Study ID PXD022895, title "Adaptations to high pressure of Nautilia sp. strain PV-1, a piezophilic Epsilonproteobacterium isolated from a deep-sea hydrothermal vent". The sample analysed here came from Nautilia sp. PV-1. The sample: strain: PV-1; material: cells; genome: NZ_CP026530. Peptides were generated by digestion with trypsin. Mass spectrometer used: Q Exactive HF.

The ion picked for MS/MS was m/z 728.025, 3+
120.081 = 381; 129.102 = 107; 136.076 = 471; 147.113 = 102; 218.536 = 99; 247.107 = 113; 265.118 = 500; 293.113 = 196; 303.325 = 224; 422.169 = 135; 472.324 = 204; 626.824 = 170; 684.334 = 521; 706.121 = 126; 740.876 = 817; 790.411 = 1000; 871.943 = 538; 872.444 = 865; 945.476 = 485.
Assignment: EYFYVIDEHERNDALIR [probable, 90%]
PTMs: none | Share of listed intensity explained: 89% | Bond coverage: 7 of 16 | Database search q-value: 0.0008 | From protein: ATP-dependent RNA helicase DeaD (NAMH_1555, B9L6F6) | Position in protein: 211-227 | Neutral mass: 2181.053 Da | Order not fixed by the main ion series: E1-Y2, E8-D13, A14-R17
Interpreted peaks: 472.324 y4; 626.824 y10++; 684.334 y11++; 740.876 y12++; 790.411 y13++; 871.943 y14++; 945.476 y15++; 293.113 b2; 422.169 b3-H2O; 265.118 a2; 120.081 imm F; 136.076 imm Y; 872.444 y14++ 13C